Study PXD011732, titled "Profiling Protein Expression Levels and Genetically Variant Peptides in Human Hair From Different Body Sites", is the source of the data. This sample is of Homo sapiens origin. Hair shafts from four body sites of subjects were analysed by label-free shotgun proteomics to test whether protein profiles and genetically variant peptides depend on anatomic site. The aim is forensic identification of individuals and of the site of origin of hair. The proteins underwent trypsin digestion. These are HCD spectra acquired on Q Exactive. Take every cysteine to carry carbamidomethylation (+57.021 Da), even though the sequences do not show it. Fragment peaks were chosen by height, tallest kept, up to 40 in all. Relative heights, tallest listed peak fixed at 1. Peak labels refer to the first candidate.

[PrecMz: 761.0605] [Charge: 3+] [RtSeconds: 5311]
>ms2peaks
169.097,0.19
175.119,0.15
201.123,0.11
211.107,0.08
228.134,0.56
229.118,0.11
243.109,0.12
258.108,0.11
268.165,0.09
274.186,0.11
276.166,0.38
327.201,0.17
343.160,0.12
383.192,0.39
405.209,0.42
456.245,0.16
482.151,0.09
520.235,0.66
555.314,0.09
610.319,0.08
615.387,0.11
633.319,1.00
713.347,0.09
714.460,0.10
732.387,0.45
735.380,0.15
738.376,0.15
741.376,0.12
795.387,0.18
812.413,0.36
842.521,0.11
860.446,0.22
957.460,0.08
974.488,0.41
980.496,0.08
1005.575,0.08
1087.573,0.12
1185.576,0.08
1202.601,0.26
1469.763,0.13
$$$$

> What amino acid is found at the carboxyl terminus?
Arginine, written R.

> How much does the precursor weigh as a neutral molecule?
2280.160 Da, where the mass equals 3 times (m/z − 1.00728).

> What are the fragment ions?
175.119 (y1 +R), 276.166 (y2 +T), 405.209 (y3 +E), 520.235 (y4 +N[Deamidated]), 633.319 (y5 +L), 732.387 (y6 +V), 860.446 (y7 +Q), 974.488 (y8 +N), 1087.573 (y9 +L), 1202.601 (y10 +D), 1469.763 (y13 +PAV), 735.380 (y13 2+), 228.134 (b2 +LN), 327.201 (b3 +V), 456.245 (b4 +E), 555.314 (b5 +V), 741.376 (b7 +DA), 812.413 (b8 +A), 980.496 (b10 +PA), 957.460 (y8-NH3), 1185.576 (y10-NH3), 211.107 (b2-NH3), 795.387 (b8-NH3), 169.097 (AP internal), 201.123 (VE-CO internal), 229.118 (VE internal), 243.109 (NQ internal), 258.108 (DAA internal), 268.165 (PAV internal), 343.160 (NVE internal), 383.192 (PAVD internal), 610.319 (PAVDLN internal)

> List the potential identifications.
LNVEVDAAPAVDLNQVLN[Deamidated]ETR 99%